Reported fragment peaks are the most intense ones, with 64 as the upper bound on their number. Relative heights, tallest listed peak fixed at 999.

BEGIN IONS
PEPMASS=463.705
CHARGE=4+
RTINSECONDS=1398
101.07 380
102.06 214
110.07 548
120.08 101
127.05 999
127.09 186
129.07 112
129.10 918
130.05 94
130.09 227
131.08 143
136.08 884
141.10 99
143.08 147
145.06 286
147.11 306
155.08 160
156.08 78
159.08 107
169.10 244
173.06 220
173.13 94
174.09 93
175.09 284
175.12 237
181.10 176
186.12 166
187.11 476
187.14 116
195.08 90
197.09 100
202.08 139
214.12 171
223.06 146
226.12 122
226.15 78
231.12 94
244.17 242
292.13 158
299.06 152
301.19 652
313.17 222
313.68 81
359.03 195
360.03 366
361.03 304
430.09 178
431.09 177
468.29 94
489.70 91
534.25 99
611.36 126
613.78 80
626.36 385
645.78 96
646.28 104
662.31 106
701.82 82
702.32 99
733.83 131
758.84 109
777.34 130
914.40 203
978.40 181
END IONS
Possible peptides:
#1 GDVNSAW[+15.9949]KHDM[+15.9949]YDGPK - 35%
#2 something else - 65%
Peak annotations: y1 +K (147.11) | y2 +P (244.17) | y3 +G (301.19) | y8 (978.40) | y8^2 (489.70) | y12^2 (733.83) | b2 +GD (173.06) | y1-H2O (129.10) | y1-NH3 (130.09) | y2-H2O (226.15) | y6-CH4SO (662.31) | y7-CH4SO (777.34) | y8-CH4SO (914.40) | y10-H2O^2 (645.78) | y10-NH3^2 (646.28) | a2 (145.06) | Imm-H (110.07) | Imm-Y (136.08)

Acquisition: This sample is of Drosophila melanogaster origin. Proteolysis: trypsin. Which instrument and fragmentation? Q Exactive and HCD.